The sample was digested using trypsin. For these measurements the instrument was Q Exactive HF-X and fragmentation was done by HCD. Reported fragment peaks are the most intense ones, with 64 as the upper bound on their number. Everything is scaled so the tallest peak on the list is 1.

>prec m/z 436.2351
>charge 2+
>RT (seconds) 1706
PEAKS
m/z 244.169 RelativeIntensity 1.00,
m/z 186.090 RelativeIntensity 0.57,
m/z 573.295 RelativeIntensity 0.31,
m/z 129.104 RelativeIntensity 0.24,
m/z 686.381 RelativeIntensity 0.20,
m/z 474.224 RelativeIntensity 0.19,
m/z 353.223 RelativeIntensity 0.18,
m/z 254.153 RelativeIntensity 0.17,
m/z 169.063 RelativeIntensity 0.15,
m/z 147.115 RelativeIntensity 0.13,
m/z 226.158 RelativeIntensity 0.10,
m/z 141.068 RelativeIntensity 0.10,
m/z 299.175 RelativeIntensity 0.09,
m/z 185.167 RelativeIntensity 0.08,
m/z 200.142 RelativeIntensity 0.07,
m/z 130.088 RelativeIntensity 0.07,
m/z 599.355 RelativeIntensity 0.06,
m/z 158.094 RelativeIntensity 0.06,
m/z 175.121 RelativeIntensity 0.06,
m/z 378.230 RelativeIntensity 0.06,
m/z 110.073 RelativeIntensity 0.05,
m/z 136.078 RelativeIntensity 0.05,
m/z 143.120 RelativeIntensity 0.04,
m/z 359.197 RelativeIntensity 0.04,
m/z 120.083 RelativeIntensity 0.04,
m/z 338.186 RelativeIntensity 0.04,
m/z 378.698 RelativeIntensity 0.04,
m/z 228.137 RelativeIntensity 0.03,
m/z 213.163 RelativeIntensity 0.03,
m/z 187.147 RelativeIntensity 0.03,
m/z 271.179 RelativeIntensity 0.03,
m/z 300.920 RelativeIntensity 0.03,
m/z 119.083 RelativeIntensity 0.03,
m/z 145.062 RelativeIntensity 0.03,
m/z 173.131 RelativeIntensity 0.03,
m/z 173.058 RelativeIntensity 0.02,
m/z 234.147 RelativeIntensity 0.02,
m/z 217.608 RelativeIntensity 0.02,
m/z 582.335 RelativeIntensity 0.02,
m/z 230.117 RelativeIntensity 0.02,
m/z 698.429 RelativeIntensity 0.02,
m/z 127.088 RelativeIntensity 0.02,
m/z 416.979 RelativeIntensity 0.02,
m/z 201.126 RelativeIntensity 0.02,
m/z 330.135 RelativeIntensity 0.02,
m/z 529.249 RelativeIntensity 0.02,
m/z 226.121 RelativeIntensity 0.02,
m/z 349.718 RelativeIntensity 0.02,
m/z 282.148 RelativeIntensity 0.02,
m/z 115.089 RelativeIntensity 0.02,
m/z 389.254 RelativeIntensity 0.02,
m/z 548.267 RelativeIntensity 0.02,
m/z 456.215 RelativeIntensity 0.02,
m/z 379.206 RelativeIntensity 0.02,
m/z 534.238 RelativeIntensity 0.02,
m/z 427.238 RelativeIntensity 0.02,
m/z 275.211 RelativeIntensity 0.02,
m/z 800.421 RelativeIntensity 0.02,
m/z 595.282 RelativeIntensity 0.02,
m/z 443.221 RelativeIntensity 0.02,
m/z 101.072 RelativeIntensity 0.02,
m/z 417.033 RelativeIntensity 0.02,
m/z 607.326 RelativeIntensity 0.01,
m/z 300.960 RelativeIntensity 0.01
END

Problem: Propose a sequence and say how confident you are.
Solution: {"ANIVDDPK": "near certain, 99%"}

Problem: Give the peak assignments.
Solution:
129.10: y1-H2O
130.09: y1-NH3
147.12: y1
158.09: a2
169.06: b2-NH3
185.17: IV-CO internal
186.09: b2
200.14: NI-CO internal
213.16: IV internal
226.16: y2-H2O
228.14: NI internal
244.17: y2
271.18: a3
282.15: b3-NH3
299.18: b3
330.14: VDD internal
359.20: y3
443.22: IVDD internal
456.22: y4-H2O
474.22: y4
573.30: y5
686.38: y6
800.42: y7

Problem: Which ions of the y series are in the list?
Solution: y1, y2, y3, y4, y5, y6 and y7.

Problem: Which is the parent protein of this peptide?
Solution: Putative 2-succinyl-6-hydroxy-2,4-cyclohexadiene-1-carboxylate synthase (menH, A0A9Q3XU69, Leuconostoc gasicomitatum), residues 63 to 70.

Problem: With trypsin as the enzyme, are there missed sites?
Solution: No, none.